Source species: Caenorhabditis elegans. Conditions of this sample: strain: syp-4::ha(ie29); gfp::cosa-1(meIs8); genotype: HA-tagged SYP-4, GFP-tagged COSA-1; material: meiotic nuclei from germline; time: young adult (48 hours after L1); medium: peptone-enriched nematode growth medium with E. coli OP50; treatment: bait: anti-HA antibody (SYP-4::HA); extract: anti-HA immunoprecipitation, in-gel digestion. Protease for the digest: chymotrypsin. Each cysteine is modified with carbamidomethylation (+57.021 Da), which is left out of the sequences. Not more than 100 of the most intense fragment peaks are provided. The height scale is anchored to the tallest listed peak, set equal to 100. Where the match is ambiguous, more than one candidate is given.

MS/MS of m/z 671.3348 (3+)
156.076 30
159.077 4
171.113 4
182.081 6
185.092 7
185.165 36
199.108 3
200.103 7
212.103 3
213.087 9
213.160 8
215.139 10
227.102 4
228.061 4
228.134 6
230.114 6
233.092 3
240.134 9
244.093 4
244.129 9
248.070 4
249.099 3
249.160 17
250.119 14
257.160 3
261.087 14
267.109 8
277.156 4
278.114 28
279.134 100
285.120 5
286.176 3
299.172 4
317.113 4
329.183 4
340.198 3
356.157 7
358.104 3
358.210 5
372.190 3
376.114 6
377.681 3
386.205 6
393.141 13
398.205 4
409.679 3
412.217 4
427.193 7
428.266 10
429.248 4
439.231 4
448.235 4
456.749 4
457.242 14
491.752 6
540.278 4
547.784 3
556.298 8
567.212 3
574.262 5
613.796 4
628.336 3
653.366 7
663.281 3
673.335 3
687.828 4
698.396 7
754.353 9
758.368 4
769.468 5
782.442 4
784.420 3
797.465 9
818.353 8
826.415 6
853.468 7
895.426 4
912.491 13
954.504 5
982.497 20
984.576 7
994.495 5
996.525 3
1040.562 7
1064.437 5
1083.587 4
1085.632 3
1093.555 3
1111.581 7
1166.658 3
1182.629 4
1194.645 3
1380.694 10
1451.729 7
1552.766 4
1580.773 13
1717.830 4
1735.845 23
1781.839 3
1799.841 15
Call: VIPERKVNEEPM(ox)FAAEH
Chance of being right: 90%
PTMs: oxidation on M12
Monoisotopic mass: 2010.9833 Da
Share of listed intensity explained: 23%
Bond coverage: 7 of 16
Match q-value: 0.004
Precursor neutral mass: 2010.983 Da
Order not shown by the fragments: V1-I2, P3-E10, P11-M12
Fragment annotation: 185.17 [a(2)]; 156.08 [y(1)]; 1735.85 [y(15)-CH4SO]; 1799.84 [y(15)]; 754.35 [y(7)-CH4SO]; 213.16 [b(2)]; 818.35 [y(7)]; 267.11 [y(2)-H2O]; 356.16 [y(3)]; 427.19 [y(4)]; 285.12 [y(2)]; 574.26 [y(5)]; 1194.65 [b(10)]; 409.68 [y(7)++]; 377.68 [y(7)-CH4SO++]; 1781.84 [y(15)-H2O]; 1166.66 [a(10)]